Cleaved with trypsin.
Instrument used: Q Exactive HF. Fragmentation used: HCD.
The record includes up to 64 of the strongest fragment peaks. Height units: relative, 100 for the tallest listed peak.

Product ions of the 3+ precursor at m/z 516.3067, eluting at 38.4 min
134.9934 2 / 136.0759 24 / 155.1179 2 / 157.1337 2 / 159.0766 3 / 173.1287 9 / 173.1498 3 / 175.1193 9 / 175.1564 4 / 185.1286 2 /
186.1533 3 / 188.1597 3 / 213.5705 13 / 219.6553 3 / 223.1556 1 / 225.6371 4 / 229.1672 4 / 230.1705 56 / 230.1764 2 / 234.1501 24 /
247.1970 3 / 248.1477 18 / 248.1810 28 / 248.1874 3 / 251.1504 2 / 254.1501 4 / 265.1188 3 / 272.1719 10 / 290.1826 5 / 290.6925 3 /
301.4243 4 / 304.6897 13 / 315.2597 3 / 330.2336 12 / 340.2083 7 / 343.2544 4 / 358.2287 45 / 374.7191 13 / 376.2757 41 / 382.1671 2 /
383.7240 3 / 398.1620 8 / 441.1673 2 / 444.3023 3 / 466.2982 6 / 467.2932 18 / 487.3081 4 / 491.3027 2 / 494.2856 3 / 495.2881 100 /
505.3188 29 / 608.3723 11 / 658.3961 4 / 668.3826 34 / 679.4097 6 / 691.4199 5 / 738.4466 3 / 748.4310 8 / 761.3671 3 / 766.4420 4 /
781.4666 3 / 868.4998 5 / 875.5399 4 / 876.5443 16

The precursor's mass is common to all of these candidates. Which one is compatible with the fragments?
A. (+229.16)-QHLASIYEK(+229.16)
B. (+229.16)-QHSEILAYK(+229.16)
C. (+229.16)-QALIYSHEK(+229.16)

Best fit: A
Looking at matched b and y ions, we get 14 for A, 4 for B and 3 for C.

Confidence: very high, 99%
Peak assignments: 136.0759 imm(Y); 157.1337 int(LA-28); 159.0766 int(AS); 185.1286 int(LA); 223.1556 int(HL-28); 230.1705 intact tag; 248.1477 b2^2+; 251.1504 int(HL); 304.6897 b3^2+; 330.2336 a1; 340.2083 b4^2+; 358.2287 b1; 374.7191 b5-18^2+; 376.2757 y1; 383.7240 b5^2+; 467.2932 a2; 487.3081 y2-18; 495.2881 b2; 505.3188 y2; 608.3723 b3; 668.3826 y3; 679.4097 b4; 738.4466 a5; 748.4310 b5-18; 766.4420 b5; 781.4666 y4; 868.4998 y5